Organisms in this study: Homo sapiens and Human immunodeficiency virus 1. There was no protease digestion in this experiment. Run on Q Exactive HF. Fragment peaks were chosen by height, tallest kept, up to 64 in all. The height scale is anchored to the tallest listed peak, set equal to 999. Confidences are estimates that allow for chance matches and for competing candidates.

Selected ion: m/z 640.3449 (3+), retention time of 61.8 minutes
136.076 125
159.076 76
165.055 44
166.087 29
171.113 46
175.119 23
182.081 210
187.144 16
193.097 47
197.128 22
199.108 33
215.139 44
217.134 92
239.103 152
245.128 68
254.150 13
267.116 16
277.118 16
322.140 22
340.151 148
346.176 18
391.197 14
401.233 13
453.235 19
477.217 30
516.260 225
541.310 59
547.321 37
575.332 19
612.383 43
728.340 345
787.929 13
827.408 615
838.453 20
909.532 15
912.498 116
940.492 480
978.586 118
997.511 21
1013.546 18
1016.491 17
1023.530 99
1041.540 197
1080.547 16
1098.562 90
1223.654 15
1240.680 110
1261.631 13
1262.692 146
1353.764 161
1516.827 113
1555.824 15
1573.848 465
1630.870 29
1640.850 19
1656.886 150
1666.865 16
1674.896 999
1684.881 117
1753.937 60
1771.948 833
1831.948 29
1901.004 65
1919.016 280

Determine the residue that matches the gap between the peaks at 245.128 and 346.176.
Taking the difference yields 101.048, in agreement with threonine (T), residue mass 101.048.

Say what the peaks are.
immonium Y: 136.076
internal TG: 159.076
internal VA: 171.113
y1: 175.119
internal PT: 199.108
a2: 217.134
b2: 245.128
internal TGY: 322.140
b3: 346.176
y5: 547.321
y8: 978.586
y10-NH3: 1223.654
y10: 1240.680
y11: 1353.764
y12: 1516.827
y13-H2O: 1555.824
y13: 1573.848
y14-H2O: 1656.886
y14: 1674.896
y15-H2O: 1753.937
y15: 1771.948
prec: 1919.016

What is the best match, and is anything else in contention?
FPTGYIFDRFKTTVAR (confidence 99%)
Probably mixed in: RIMDPDVITGY, charge 2, m/z 640.32; its peaks: y1 182.081, y2 239.103, y3 340.151, b3 401.233, y4 453.235, b4 516.260, b6 728.340, b7 827.408, b8 940.492, b9 1041.540, b10 1098.562